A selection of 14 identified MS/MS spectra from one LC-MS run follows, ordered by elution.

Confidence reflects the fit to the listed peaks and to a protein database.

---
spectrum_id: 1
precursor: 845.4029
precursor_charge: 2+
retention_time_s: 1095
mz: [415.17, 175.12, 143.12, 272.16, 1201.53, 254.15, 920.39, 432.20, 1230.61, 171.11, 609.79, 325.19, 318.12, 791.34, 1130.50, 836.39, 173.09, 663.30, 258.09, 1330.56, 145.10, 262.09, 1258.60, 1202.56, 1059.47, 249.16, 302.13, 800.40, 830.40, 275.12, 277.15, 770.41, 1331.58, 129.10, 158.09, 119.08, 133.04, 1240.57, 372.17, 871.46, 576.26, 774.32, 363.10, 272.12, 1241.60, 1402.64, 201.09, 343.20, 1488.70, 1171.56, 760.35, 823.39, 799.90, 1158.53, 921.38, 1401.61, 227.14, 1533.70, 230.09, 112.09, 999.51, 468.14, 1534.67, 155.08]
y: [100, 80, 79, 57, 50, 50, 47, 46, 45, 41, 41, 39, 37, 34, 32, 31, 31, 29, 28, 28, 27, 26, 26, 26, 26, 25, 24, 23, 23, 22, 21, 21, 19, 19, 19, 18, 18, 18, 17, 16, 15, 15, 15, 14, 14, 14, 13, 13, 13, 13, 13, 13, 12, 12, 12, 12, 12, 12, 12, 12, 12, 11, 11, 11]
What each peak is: 175.12 [y1 +R], 432.20 [y3 +PC[Carbamidomethyl]], 576.26 [y5 +GS], 663.30 [y6 +S], 791.34 [y7 +Q], 920.39 [y8 +E], 609.79 [y11++ +AAR], 760.35 [y14++ +TAE], 171.11 [b2 +GL], 272.16 [b3 +T], 343.20 [b4 +A], 770.41 [b8], 1171.56 [b12], 1258.60 [b13 +S], 158.09 [y1-NH3], 318.12 [y2-NH3], 415.17 [y3-NH3], 774.32 [y7-NH3], 1059.47 [y9-NH3], 1130.50 [y10-NH3], 1201.53 [y11-NH3], 1330.56 [y12-NH3], 1401.61 [y13-NH3], 254.15 [b3-H2O], 325.19 [b4-H2O], 1240.57 [b13-H2O], 1241.60 [b13-NH3], 143.12 [a2], 1230.61 [a13], 836.39 [parent-H2O++], 145.10 [int. TA-CO], 155.08 [int. TA-H2O], 173.09 [int. TA], 201.09 [int. AE], 272.12 [int. AEA], 302.13 [int. TAE], 112.09 [imm. R-NH3], 133.04 [imm. C(cam)]
Suggested sequence: GLTAEAAREQSGSPC[Carbamidomethyl]R - 0.99
Calculated monoisotopic mass: 1688.7900 Da
Matched intensity: 73%
Backbone bonds with an ion: 11 of 15

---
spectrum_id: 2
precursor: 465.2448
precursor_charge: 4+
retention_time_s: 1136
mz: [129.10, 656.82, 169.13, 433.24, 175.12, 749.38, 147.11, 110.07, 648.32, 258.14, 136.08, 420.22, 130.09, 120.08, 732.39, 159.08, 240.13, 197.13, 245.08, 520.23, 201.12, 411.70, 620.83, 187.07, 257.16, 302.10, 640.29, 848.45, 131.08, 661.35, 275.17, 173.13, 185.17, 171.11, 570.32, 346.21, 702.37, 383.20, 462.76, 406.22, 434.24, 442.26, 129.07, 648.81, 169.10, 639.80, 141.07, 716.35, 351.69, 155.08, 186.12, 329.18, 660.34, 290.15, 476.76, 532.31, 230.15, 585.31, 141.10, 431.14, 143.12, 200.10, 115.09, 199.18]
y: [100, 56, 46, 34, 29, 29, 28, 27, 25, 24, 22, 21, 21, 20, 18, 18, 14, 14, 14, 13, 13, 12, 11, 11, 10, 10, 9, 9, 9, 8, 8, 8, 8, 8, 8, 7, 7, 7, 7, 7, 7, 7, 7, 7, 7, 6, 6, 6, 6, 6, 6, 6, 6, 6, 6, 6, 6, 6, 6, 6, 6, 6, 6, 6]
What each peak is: 147.11 [y1 +K], 275.17 [y2 +Q], 346.21 [y3 +A], 433.24 [y4 +S], 661.35 [y6 +DI], 383.20 [b3 +RPE], 702.37 [b5 +YR], 351.69 [b5++], 420.22 [b6++ +H], 476.76 [b7++ +L], 656.82 [b11++], 129.10 [y1-H2O], 130.09 [y1-NH3], 257.16 [y2-H2O], 258.14 [y2-NH3], 329.18 [y3-NH3], 411.70 [b6-NH3++], 110.07 [imm. H], 136.08 [imm. Y]
Suggested sequence: RPEYRHLSTGDISAQK - 0.99
Calculated monoisotopic mass: 1856.9493 Da
Matched intensity: 46%
Backbone bonds with an ion: 10 of 15

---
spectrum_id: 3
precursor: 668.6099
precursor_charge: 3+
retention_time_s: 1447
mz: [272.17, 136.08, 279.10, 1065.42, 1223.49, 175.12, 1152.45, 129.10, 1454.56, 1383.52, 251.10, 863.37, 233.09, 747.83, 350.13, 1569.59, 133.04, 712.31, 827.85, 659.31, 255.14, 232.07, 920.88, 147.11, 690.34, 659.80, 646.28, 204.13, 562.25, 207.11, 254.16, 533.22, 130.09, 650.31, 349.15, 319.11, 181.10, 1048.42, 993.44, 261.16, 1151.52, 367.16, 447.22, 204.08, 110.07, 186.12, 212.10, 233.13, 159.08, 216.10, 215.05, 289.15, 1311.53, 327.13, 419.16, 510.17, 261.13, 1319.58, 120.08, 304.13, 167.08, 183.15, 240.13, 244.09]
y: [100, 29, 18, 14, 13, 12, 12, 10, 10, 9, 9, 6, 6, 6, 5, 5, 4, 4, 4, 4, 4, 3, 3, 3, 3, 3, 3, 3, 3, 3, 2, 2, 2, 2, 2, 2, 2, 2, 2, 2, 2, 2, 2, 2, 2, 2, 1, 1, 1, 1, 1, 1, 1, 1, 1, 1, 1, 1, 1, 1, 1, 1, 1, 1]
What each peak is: 175.12 [y1 +R], 272.17 [y2 +P], 712.31 [y11++], 747.83 [y12++ +A], 827.85 [y13++ +C[Carbamidomethyl]], 863.37 [y14++ +A], 920.88 [y15++ +D], 279.10 [b2 +YD], 350.13 [b3 +A], 510.17 [b4 +C[Carbamidomethyl]], 254.16 [y2-H2O], 255.14 [y2-NH3], 251.10 [a2], 159.08 [int. AS], 204.08 [int. AC[Carbamidomethyl]-CO], 232.07 [int. AC[Carbamidomethyl]], 319.11 [int. C[Carbamidomethyl]AS], 533.22 [int. PC[Carbamidomethyl]FQ], 120.08 [imm. F], 133.04 [imm. C(cam)], 136.08 [imm. Y]
Suggested sequence: YDAC[Carbamidomethyl]ASPC[Carbamidomethyl]FQTC[Carbamidomethyl]RDPR - 0.90
Calculated monoisotopic mass: 2002.8084 Da
Matched intensity: 61%
Backbone bonds with an ion: 7 of 15

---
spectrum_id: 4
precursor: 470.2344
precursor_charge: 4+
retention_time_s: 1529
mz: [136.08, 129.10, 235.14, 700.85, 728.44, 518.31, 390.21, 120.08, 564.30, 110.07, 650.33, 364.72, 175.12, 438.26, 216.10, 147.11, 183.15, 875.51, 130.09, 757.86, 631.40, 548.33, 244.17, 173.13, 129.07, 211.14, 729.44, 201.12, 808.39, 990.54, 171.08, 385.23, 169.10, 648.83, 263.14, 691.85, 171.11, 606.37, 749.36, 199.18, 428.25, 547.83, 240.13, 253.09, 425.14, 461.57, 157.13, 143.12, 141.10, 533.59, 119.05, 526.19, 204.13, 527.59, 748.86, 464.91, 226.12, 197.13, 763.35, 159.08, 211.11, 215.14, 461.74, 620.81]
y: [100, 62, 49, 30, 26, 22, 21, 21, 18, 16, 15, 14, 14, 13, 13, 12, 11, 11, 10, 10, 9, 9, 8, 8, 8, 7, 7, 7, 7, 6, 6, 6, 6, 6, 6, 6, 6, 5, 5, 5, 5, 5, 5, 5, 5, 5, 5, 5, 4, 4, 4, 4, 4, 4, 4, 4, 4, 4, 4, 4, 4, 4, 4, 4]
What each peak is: 175.12 [y1 +R], 390.21 [y3 +TN], 518.31 [y4 +K], 631.40 [y5 +L], 728.44 [y6 +P], 364.72 [y6++], 875.51 [y7 +F], 438.26 [y7++], 990.54 [y8 +D], 564.30 [y9++ +H], 650.33 [y11++ +GD], 700.85 [y12++ +T], 757.86 [y13++ +N], 808.39 [y14++ +T], 263.14 [b2 +YV], 691.85 [y12-H2O++], 748.86 [y13-H2O++], 749.36 [y13-NH3++], 235.14 [a2], 159.08 [int. TG], 173.13 [int. VT-CO], 183.15 [int. PL-CO], 201.12 [int. VT], 211.14 [int. PL], 216.10 [int. TN], 253.09 [int. DH], 425.14 [int. GDHD], 110.07 [imm. H], 120.08 [imm. F], 136.08 [imm. Y]
Suggested sequence: YVTNTGDHDFPLKTNR - 0.99
Calculated monoisotopic mass: 1876.9068 Da
Matched intensity: 66%
Backbone bonds with an ion: 12 of 15

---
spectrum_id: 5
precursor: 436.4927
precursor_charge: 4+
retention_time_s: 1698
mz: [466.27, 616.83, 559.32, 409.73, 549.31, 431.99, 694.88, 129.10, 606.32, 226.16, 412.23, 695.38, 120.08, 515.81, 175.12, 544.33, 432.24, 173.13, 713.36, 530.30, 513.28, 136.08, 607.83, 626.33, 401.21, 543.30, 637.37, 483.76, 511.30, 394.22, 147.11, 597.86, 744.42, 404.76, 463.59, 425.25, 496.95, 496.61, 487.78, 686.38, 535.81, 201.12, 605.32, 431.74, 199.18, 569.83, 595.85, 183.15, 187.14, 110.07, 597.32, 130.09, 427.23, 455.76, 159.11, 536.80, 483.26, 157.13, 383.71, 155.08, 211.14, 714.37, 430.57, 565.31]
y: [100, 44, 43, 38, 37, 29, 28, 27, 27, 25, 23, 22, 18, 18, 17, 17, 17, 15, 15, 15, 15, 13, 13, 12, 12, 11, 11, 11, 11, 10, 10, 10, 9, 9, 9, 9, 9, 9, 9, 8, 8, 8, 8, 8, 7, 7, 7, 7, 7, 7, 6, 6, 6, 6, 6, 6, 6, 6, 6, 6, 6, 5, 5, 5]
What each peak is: 175.12 [y1 +R], 409.73 [y7++], 466.27 [y8++ +L], 515.81 [y9++ +V], 559.32 [y10++ +S], 616.83 [y11++ +D], 412.23 [b4], 511.30 [b5 +V], 626.33 [b6 +D], 713.36 [b7 +S], 401.21 [y7-NH3++], 607.83 [y11-H2O++], 394.22 [b4-H2O], 431.99 [parent-H2O++++], 432.24 [parent-NH3++++], 155.08 [int. PG], 173.13 [int. TV-CO], 201.12 [int. TV]
Suggested sequence: RPGTVDSVLSSREALR - 0.90
Calculated monoisotopic mass: 1741.9435 Da
Matched intensity: 46%
Backbone bonds with an ion: 7 of 15

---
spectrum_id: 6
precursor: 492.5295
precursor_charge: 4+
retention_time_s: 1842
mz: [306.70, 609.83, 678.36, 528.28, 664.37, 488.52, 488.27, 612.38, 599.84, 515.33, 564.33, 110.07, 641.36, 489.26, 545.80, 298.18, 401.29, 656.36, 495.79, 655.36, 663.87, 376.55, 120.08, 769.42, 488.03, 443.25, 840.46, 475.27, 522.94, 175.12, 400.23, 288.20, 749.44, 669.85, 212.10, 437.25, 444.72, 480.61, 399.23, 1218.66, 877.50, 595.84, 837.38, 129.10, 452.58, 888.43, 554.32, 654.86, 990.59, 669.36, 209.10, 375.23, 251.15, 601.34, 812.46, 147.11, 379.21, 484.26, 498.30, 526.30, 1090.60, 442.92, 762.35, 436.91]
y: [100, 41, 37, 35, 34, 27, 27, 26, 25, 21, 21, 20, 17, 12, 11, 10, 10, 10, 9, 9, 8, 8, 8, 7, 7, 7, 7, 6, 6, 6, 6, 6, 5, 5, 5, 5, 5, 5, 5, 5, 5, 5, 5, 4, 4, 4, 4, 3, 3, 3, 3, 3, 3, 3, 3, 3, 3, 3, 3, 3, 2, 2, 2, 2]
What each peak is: 175.12 [y1 +R], 288.20 [y2 +L], 401.29 [y3 +I], 515.33 [y4 +N], 612.38 [y5 +P], 306.70 [y5++], 749.44 [y6 +H], 375.23 [y6++], 877.50 [y7 +Q], 990.59 [y8 +L], 495.79 [y8++], 564.33 [y9++ +H], 376.55 [y9+++], 599.84 [y10++ +A], 400.23 [y10+++], 663.87 [y11++ +Q], 442.92 [y11+++], 480.61 [y12+++ +I], 399.23 [b3 +REI], 528.28 [b4 +E], 641.36 [b5 +I], 769.42 [b6 +Q], 840.46 [b7 +A], 489.26 [b8++ +H], 1090.60 [b9 +L], 545.80 [b9++], 1218.66 [b10 +Q], 609.83 [b10++], 678.36 [b11++ +H], 452.58 [b11+++], 522.94 [b13+++ +PN], 498.30 [y4-NH3], 298.18 [y5-NH3++], 655.36 [y11-NH3++], 669.36 [b11-H2O++], 669.85 [b11-NH3++], 812.46 [a7], 488.03 [parent-H2O++++], 488.27 [parent-NH3++++], 209.10 [int. AH], 212.10 [int. PN], 251.15 [int. HL], 379.21 [int. HLQ], 110.07 [imm. H], 488.52 [parent-NH3++++ M+1]
Suggested sequence: REIEIQAHLQHPNILR - 0.99
Calculated monoisotopic mass: 1966.0861 Da
Matched intensity: 84%
Backbone bonds with an ion: 13 of 15

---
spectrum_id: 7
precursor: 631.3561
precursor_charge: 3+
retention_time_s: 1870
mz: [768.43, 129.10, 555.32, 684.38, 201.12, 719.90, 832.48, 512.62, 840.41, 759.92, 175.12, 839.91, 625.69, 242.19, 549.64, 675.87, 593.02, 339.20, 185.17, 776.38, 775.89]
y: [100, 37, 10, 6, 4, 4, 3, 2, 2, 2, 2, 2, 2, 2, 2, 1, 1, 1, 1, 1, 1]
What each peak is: 175.12 [y1 +R], 684.38 [y11++], 719.90 [y12++ +A], 768.43 [y13++ +P], 512.62 [y13+++], 832.48 [y14++ +K], 555.32 [y14+++], 593.02 [y15+++ +L], 675.87 [y11-NH3++], 759.92 [y13-NH3++], 339.20 [b3-H2O], 201.12 [a2], 625.69 [parent-NH3+++], 242.19 [int. LK]
Suggested sequence: DLKPAPQQC[Carbamidomethyl]RLPTIVR - 0.90
Calculated monoisotopic mass: 1891.0462 Da
Matched intensity: 75%
Backbone bonds with an ion: 6 of 15

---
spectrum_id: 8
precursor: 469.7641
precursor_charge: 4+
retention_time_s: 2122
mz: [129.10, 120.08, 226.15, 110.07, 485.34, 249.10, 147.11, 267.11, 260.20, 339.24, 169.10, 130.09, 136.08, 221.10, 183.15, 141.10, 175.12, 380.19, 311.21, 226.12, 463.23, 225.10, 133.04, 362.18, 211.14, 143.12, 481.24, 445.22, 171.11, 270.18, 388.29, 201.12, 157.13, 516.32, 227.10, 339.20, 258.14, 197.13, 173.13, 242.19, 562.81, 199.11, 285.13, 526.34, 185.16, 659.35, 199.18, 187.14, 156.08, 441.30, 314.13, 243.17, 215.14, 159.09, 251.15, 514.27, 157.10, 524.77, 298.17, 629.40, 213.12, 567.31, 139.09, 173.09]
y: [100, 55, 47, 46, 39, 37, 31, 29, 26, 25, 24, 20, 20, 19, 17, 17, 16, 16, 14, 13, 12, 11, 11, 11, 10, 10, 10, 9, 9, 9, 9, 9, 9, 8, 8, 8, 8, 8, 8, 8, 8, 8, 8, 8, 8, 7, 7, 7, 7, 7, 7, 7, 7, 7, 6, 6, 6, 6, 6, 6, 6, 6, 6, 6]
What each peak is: 147.11 [y1 +K], 260.20 [y2 +I], 388.29 [y3 +K], 485.34 [y4 +P], 243.17 [y4++], 267.11 [b2 +EH], 380.19 [b3 +L], 481.24 [b4 +T], 129.10 [y1-H2O], 130.09 [y1-NH3], 242.19 [y2-H2O], 249.10 [b2-H2O], 362.18 [b3-H2O], 463.23 [b4-H2O], 524.77 [b9-H2O++], 314.13 [int. SPE], 339.24 [int. PKI], 110.07 [imm. H], 120.08 [imm. F]
Suggested sequence: EHLTLTFHSPEVPKIK - 0.90
Calculated monoisotopic mass: 1875.0254 Da
Matched intensity: 52%
Backbone bonds with an ion: 7 of 15

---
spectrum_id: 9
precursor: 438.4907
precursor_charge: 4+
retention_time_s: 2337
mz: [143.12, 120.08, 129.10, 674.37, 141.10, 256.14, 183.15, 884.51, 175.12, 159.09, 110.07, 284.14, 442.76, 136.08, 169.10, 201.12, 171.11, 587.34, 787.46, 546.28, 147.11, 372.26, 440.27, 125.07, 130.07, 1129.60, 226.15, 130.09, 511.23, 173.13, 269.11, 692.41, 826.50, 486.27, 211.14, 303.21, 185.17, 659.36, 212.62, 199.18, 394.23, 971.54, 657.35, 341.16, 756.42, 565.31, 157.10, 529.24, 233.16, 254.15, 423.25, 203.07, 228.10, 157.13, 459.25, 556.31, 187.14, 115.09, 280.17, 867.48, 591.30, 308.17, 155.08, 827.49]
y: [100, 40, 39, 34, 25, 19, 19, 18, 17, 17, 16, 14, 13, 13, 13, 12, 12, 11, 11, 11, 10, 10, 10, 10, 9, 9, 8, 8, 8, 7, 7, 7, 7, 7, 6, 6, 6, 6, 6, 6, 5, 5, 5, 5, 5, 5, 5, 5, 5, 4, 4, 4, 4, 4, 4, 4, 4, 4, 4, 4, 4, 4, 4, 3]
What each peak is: 147.11 [y1 +K], 303.21 [y2 +R], 440.27 [y3 +H], 587.34 [y4 +F], 674.37 [y5 +S], 787.46 [y6 +L], 394.23 [y6++], 884.51 [y7 +P], 442.76 [y7++], 971.54 [y8 +S], 486.27 [y8++], 1129.60 [y10 +GT], 565.31 [y10++], 171.11 [b2 +GI], 129.10 [y1-H2O], 130.09 [y1-NH3], 423.25 [y3-NH3], 657.35 [y5-NH3], 867.48 [y7-NH3], 556.31 [y10-H2O++], 143.12 [a2], 141.10 [int. PA-CO], 169.10 [int. PA], 173.13 [int. LS-CO], 183.15 [int. IP-CO], 201.12 [int. LS], 211.14 [int. IP], 256.14 [int. PW-CO], 284.14 [int. PW], 341.16 [int. PWG], 529.24 [int. PWGTS], 110.07 [imm. H], 120.08 [imm. F], 159.09 [imm. W]
Suggested sequence: GIPAPWGTSPLSFHRK - 0.99
Calculated monoisotopic mass: 1749.9315 Da
Matched intensity: 73%
Backbone bonds with an ion: 10 of 15

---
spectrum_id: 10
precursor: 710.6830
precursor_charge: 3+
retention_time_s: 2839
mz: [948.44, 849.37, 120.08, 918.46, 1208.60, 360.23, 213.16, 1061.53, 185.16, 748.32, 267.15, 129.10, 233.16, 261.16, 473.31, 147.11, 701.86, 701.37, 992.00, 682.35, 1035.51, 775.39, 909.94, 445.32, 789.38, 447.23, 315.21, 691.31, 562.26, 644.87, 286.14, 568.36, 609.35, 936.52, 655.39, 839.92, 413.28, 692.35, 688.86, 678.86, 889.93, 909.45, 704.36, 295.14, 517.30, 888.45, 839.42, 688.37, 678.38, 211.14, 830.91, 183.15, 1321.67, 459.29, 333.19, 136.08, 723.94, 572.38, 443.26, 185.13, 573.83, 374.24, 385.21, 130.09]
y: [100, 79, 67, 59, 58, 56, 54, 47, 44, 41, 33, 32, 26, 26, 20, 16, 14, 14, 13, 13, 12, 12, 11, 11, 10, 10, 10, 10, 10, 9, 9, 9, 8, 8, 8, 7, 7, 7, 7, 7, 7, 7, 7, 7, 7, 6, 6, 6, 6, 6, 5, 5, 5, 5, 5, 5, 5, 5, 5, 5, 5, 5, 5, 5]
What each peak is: 147.11 [y1 +K], 333.19 [y2 +W], 682.35 [y10++], 775.39 [y11++ +W], 839.42 [y12++ +Q], 889.93 [y13++ +T], 918.46 [y14++ +G], 992.00 [y15++ +F], 295.14 [b2 +FF], 129.10 [y1-H2O], 130.09 [y1-NH3], 830.91 [y12-NH3++], 909.45 [y14-H2O++], 909.94 [y14-NH3++], 267.15 [a2], 120.08 [imm. F], 136.08 [imm. Y], 839.92 [y12++ M+1]
Suggested sequence: FFGTQWAEIYRNHFWK - 0.99
Calculated monoisotopic mass: 2129.0272 Da
Matched intensity: 28%
Backbone bonds with an ion: 8 of 15

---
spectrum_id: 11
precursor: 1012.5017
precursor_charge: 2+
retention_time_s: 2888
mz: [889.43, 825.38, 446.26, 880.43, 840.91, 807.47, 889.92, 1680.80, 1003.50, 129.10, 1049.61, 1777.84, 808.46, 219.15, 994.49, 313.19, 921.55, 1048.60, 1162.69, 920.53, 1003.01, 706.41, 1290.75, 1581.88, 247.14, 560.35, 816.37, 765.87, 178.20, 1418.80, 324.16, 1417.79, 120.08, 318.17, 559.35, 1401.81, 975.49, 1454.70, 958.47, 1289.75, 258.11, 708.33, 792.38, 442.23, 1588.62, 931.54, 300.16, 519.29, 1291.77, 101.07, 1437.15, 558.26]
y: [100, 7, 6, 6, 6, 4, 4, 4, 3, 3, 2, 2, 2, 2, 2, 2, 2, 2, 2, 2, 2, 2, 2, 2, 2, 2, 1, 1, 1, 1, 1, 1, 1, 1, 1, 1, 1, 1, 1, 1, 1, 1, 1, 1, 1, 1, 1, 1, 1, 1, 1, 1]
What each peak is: 519.29 [y4], 931.54 [y7 +LWI], 1454.70 [y11], 792.38 [y12++ +E], 1680.80 [y13 +P], 840.91 [y13++], 1777.84 [y14 +P], 889.43 [y14++], 247.14 [b2 +FV], 129.10 [y1-H2O], 219.15 [a2], 1003.50 [parent-H2O++], 324.16 [int. PPE], 558.26 [int. PPESF], 120.08 [imm. F]
Suggested sequence: FVPPESFC[Carbamidomethyl]ELWIRDTK - 0.90
Calculated monoisotopic mass: 2022.9873 Da
Matched intensity: 63%
Backbone bonds with an ion: 6 of 15

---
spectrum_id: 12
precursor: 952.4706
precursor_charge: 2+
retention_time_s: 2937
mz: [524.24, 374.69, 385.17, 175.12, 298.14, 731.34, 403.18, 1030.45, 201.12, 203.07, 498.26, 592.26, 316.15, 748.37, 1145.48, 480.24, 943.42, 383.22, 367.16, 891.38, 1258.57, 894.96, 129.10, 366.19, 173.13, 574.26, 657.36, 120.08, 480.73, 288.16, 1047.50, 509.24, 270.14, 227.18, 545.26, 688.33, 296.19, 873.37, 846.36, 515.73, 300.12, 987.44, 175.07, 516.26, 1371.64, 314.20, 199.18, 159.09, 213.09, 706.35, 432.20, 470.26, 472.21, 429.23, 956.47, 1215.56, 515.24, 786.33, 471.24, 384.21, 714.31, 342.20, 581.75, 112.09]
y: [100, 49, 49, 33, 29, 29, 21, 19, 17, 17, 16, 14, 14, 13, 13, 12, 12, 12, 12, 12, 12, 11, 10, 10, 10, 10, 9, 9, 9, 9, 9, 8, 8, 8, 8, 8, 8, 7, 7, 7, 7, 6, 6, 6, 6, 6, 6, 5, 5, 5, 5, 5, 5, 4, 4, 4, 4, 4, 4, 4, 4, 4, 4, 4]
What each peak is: 175.12 [y1 +R], 748.37 [y5], 524.24 [y8++ +SPD], 581.75 [y9++ +D], 894.96 [y15++], 203.07 [b2 +DS], 316.15 [b3 +L], 403.18 [b4 +S], 516.26 [b5 +L], 545.26 [y4-NH3], 731.34 [y5-NH3], 846.36 [y6-NH3], 943.42 [y7-NH3], 1030.45 [y8-NH3], 515.24 [y8-H2O++], 515.73 [y8-NH3++], 1145.48 [y9-NH3], 1258.57 [y10-NH3], 1371.64 [y11-NH3], 298.14 [b3-H2O], 385.17 [b4-H2O], 498.26 [b5-H2O], 175.07 [a2], 288.16 [a3], 173.13 [int. SL-CO], 199.18 [int. LL-CO], 201.12 [int. SL], 213.09 [int. PD], 227.18 [int. LL], 296.19 [int. LSL-H2O], 300.12 [int. DSP], 314.20 [int. LSL], 342.20 [int. LLD], 429.23 [int. LLDS], 574.26 [int. WAC[Carbamidomethyl]R], 786.33 [int. PDWAC[Carbamidomethyl]R], 112.09 [imm. R-NH3], 159.09 [imm. W]
Suggested sequence: DSLSLLLDSPDWAC[Carbamidomethyl]RR - 0.99
Calculated monoisotopic mass: 1902.9258 Da
Matched intensity: 69%
Backbone bonds with an ion: 9 of 15

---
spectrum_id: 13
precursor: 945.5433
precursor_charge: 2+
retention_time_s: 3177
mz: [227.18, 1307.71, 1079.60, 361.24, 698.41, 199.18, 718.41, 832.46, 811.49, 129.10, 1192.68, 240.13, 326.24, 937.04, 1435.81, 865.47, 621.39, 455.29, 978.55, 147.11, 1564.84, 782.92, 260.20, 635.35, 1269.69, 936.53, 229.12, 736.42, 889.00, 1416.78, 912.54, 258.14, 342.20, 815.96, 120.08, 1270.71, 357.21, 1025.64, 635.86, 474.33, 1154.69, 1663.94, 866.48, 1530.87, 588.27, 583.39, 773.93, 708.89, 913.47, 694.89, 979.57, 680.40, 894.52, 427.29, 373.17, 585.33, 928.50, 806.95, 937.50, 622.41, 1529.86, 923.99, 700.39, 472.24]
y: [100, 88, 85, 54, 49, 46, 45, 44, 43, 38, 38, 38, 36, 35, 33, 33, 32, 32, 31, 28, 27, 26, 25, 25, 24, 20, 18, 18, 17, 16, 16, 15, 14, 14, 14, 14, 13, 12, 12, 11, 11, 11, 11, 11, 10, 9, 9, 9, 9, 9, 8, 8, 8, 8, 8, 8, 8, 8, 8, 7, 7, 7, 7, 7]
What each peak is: 147.11 [y1 +K], 260.20 [y2 +I], 361.24 [y3 +T], 474.33 [y4 +I], 621.39 [y5 +F], 736.42 [y6 +D], 865.47 [y7 +E], 978.55 [y8 +L], 1079.60 [y9 +T], 1192.68 [y10 +I], 1307.71 [y11 +D], 1435.81 [y12 +K], 718.41 [y12++], 1564.84 [y13 +E], 782.92 [y13++], 1663.94 [y14 +V], 832.46 [y14++], 889.00 [y15++ +L], 227.18 [b2 +LL], 326.24 [b3 +V], 455.29 [b4 +E], 583.39 [b5 +K], 698.41 [b6 +D], 811.49 [b7 +I], 912.54 [b8 +T], 1025.64 [b9 +L], 1154.69 [b10 +E], 1269.69 [b11 +D], 635.35 [b11++], 1416.78 [b12 +F], 708.89 [b12++], 1529.86 [b13 +I], 815.96 [b14++ +T], 129.10 [y1-H2O], 773.93 [y13-H2O++], 680.40 [b6-H2O], 894.52 [b8-H2O], 806.95 [b14-H2O++], 199.18 [a2], 427.29 [a4], 936.53 [parent-H2O++], 937.04 [parent-NH3++], 229.12 [int. VE], 240.13 [int. EK-H2O], 258.14 [int. EK], 342.20 [int. LVE], 357.21 [int. VEK], 373.17 [int. EKD], 472.24 [int. VEKD], 120.08 [imm. F], 1530.87 [b13 M+1]
Suggested sequence: LLVEKDITLEDFITIK - 0.99
Calculated monoisotopic mass: 1889.0761 Da
Matched intensity: 92%
Backbone bonds with an ion: 15 of 15

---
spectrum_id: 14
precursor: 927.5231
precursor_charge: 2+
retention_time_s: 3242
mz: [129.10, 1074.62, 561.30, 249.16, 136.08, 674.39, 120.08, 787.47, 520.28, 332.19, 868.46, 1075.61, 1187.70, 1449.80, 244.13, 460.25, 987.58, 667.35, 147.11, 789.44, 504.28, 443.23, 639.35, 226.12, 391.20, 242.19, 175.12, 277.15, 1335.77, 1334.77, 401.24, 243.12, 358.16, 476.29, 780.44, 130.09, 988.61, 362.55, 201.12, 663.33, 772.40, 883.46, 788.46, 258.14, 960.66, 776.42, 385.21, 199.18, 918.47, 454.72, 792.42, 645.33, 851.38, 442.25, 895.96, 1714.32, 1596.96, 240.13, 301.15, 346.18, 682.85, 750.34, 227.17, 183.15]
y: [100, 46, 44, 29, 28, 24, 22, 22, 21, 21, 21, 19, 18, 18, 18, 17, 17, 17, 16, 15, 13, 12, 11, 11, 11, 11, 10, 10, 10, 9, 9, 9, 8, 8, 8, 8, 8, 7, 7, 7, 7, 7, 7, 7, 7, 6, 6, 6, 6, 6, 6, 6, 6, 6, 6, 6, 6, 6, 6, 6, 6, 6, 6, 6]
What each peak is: 147.11 [y1 +K], 332.19 [y3 +GQ], 460.25 [y4 +Q], 561.30 [y5 +T], 674.39 [y6 +L], 787.47 [y7 +L], 987.58 [y9 +SL], 1074.62 [y10 +S], 1187.70 [y11 +I], 1334.77 [y12 +F], 1449.80 [y13 +D], 789.44 [y14++ +K], 277.15 [b2 +YL], 520.28 [b4 +KD], 667.35 [b5 +F], 780.44 [b6 +I], 129.10 [y1-H2O], 130.09 [y1-NH3], 258.14 [y2-NH3], 443.23 [y4-NH3], 249.16 [a2], 639.35 [a5], 199.18 [int. LL-CO], 201.12 [int. IS], 227.17 [int. LL], 242.19 [int. LK], 244.13 [int. KD], 391.20 [int. KDF], 401.24 [int. ISSL], 504.28 [int. LKDF], 120.08 [imm. F], 136.08 [imm. Y], 1335.77 [y12 M+1]
Suggested sequence: YLKDFISSLLLTQGQK - 0.99
Calculated monoisotopic mass: 1853.0299 Da
Matched intensity: 73%
Backbone bonds with an ion: 12 of 15

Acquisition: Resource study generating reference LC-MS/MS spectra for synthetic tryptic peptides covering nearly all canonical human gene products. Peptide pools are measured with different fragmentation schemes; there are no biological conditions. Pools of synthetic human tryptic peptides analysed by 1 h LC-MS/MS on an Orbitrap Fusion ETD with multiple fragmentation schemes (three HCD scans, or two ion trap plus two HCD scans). Experimental condition: run type: standard. Note that fragmentation was by HCD. The sample consists of synthetic peptides.